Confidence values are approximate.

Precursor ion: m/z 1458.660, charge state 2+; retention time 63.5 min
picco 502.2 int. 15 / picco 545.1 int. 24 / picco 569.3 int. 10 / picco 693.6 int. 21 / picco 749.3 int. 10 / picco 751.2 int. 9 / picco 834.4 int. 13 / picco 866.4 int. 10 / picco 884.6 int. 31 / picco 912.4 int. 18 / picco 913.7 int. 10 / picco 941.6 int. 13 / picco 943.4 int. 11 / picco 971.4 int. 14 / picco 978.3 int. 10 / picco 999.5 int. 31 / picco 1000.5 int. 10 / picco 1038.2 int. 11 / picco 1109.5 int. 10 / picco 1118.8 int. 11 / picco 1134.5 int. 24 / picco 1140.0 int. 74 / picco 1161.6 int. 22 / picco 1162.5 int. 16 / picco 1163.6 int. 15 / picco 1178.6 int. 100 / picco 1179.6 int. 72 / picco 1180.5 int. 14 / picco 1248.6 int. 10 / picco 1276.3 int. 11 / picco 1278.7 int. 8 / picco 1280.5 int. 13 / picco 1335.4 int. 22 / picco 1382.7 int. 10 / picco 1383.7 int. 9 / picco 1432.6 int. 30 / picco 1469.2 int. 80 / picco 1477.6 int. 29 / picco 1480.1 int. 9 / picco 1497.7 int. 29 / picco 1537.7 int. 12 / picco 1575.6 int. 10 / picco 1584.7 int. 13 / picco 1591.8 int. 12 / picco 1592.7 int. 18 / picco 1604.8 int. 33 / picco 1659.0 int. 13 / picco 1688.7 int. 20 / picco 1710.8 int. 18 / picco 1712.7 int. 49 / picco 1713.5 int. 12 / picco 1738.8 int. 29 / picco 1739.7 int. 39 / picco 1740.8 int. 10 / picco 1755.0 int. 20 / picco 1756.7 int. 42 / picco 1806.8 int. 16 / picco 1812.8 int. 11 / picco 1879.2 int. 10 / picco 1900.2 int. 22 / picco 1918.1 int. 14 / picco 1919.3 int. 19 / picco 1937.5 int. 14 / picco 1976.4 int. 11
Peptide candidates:
* (+229.16)-GGGGSFGYSYGGGSGGGFS(-18.01)ASSLGGGFGGGSR [40%]
* another sequence or form [60%]
Precursor neutral mass: 2915.305 Da
Peak identities:
b7 or y18^2+	749.3
y9	751.2
b8	912.4
a9	971.4
b9	999.5
b9 iso1	1000.5
y13	1109.5
a10	1134.5
y14-17	1161.6
b10	1162.5
y14	1178.6
y14 iso1	1179.6
a12	1248.6
y16	1382.7
y16 iso1	1383.7
b15	1477.6
b17	1591.8
a18	1710.8
b18	1738.8

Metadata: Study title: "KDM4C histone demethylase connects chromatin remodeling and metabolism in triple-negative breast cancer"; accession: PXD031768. The sample originates from Homo sapiens. The protein sample was treated with trypsin for digestion. How were the spectra acquired? On LTQ Orbitrap Velos, using CID. MS2 resolution: low (0.5 m/z tolerance).